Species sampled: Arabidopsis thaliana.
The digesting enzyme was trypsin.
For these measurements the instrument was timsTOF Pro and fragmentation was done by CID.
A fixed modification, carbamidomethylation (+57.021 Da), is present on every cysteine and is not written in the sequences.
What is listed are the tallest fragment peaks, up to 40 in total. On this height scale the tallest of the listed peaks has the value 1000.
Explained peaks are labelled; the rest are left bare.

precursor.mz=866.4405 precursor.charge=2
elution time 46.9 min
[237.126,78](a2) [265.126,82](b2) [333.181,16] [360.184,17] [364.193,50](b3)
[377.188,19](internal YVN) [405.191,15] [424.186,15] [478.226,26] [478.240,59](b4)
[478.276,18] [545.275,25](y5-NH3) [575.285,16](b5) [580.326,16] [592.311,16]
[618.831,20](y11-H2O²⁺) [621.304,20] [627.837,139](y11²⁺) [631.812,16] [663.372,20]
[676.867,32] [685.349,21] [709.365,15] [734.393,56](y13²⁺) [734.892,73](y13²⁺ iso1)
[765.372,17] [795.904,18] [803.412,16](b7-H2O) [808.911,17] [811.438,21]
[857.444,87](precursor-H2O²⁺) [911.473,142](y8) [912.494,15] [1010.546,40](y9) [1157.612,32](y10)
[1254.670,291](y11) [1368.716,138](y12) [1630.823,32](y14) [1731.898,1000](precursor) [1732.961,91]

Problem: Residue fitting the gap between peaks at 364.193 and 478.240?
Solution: Observed 114.047, residue mass 114.043, matched to asparagine (N).

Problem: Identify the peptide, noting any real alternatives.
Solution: TYVNPFVTFTDSGRK, 99%

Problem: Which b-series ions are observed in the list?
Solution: b2, b3, b4 and b5.

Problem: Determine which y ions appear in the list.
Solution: y8, y9, y10, y11, y12, y13 and y14.

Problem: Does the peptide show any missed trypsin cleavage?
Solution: 1 missed: after R14.